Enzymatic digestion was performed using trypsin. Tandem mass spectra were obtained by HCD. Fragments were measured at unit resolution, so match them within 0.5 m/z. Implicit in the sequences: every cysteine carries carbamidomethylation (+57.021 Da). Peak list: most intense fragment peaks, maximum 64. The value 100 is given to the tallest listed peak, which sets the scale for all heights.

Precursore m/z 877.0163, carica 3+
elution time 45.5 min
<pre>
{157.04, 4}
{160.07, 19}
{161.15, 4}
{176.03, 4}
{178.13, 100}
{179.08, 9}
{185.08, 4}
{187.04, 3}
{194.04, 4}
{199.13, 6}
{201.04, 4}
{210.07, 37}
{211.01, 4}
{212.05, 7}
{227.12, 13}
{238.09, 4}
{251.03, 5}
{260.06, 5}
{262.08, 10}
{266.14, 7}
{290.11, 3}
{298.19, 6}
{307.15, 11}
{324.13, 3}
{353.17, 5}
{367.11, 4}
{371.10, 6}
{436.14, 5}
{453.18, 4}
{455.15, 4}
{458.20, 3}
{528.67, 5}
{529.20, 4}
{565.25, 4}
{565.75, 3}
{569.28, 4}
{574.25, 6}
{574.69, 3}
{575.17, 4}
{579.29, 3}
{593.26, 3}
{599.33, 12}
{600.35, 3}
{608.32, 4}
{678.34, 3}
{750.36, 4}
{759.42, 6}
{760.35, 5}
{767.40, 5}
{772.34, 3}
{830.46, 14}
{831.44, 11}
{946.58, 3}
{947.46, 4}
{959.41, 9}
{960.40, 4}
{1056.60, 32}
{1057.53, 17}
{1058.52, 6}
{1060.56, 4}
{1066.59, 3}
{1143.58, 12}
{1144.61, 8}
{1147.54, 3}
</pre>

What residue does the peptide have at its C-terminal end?
Lysine [K].

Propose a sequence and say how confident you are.
PEPPASSEM[+15.9949]DDNSLSPEACYECK (0.95)

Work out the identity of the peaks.
307.15 (y2) | 599.33 (y4) | 759.42 (y5) | 830.46 (y6) | 959.41 (y7) | 1056.60 (y8) | 1143.58 (y9) | 227.12 (b2) | 579.29 (b6) | 199.13 (a2) | 600.35 (y4 13C) | 960.40 (y7 13C) | 1144.61 (y9 13C)